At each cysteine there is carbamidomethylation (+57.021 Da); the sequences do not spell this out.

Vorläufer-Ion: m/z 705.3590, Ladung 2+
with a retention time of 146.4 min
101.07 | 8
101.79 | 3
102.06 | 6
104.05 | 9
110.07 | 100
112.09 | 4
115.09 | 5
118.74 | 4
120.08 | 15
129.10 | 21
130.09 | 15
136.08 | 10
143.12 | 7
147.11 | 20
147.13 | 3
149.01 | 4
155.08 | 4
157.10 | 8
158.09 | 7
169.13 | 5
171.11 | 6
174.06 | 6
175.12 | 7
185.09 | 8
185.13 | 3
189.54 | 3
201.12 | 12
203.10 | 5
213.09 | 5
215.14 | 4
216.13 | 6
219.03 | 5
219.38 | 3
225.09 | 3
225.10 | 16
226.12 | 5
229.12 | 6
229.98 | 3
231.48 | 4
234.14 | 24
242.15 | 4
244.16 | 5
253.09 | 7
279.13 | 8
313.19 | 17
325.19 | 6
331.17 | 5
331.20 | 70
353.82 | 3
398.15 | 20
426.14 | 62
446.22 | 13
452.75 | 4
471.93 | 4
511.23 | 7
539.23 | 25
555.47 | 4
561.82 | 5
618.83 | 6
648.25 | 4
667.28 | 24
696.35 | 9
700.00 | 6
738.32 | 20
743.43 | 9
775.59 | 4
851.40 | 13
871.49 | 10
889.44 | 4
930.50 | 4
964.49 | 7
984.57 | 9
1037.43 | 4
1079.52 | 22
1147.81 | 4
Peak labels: imm. Q (101.07) | imm. M (104.05) | imm. H (110.07) | y1-H2O (129.10) | y1-NH3 (130.09) | y1 (147.11) | int(PS-CO) (157.10) | b1 (174.06) | int(PS) (185.09) | int(AL) (185.13) | int(ID-CO) (201.12) | int(DP) (213.09) | y2-H2O (216.13) | int(DH-CO) (225.10) | int(ID) (229.12) | y2 (234.14) | int(LQ) (242.15) | int(DH) (253.09) | y3-H2O (313.19) | y3 (331.20) | a3 (398.15) | b3 (426.14) | y4 (446.22) | a4 (511.23) | b4 (539.23) | y11++ (618.83) | b5 (667.28) | precursor-H2O++ (696.35) | b6 (738.32) | y7 (743.43) | b7 (851.40) | y8 (871.49) | b8 (964.49) | y9 (984.57) | b9 (1079.52)
Potential peptides:
- (ac)-MDHLQALIDPSK | 0.99
Modifications: acetylation on the N-terminus
Theoretical neutral mass: 1408.7021 Da
Mass error: +1.0 ppm
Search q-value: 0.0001

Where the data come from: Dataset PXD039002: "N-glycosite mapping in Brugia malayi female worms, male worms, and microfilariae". Source organism: Brugia malayi. Conditions of this sample: material: whole worms; time: adult male; treatment: PNGase F deglycosylation in 18O water; extract: total tryptic peptides (no enrichment). Protease for the digest: trypsin. For these measurements the instrument was Q Exactive.